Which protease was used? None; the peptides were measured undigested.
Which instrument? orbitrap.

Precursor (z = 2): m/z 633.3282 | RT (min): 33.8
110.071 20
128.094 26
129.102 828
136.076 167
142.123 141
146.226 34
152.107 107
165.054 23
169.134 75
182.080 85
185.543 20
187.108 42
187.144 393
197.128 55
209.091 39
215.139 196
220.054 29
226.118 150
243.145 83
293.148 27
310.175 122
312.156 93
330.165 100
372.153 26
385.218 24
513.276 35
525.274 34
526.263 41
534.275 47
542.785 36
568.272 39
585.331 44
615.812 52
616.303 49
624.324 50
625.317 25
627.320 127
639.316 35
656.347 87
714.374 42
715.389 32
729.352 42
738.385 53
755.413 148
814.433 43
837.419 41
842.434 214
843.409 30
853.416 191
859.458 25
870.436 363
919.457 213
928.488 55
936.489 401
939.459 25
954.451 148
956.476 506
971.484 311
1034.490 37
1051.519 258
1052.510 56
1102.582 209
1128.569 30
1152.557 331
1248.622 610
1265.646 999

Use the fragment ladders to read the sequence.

Taking the precursor at m/z 633.3282 with its charge of 2+, we get a neutral mass of 1264.642 Da.

y ladder from the C-terminus, baseline water + proton = 19.018:
y1 182.080: +163.062 = Y
y2 310.175: +128.095 = K
y? 837.419: +527.244 = a gap, left open
y? 936.489: +99.070 = V
y? 1051.519: +115.030 = D
y? 1152.557: +101.038 = T
How far from the last y ion to MH+? 113.09 = L/I

b ions in order from the N-terminus, measured from a proton (1.007):
b2 215.139: +214.132 = maybe L/I + T; order not shown
b3 330.165: +115.026 = D
b5 585.331: +255.166 = maybe R + V; order not shown
b6 714.374: +129.043 = E
b7 842.434: +128.060 = Q
b8 956.476: +114.042 = N
Mass difference, last b ion to MH+ minus H2O: 291.16 = maybe K + Y; order not shown

Given the precursor mass, the b ion at 585.331 and the y ion at 837.419 break bonds that are 156.09 apart: R

We match the spectrum to LTDVREQNKY, calculated mass 1264.641 Da. Note that the steps do not separate L from I.

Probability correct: 0.99
Assignments:
  182.080 y1
  310.175 y2
  837.419 y6
  936.489 y7
  1051.519 y8
  526.263 y8(2+)
  1152.557 y9
  215.139 b2
  330.165 b3
  585.331 b5
  714.374 b6
  842.434 b7
  956.476 b8
  542.785 b9(2+)
  293.148 y2-NH3
  919.457 y7-NH3
  1034.490 y8-NH3
  568.272 y9-NH3(2+)
  197.128 b2-H2O
  312.156 b3-H2O
  939.459 b8-NH3
  534.275 b9-NH3(2+)
  187.144 a2
  928.488 a8
  624.324 prec-H2O(2+)
  1265.646 prec
  372.153 internal EQN
  385.218 internal VRE
  513.276 internal VREQ
  136.076 Imm-Y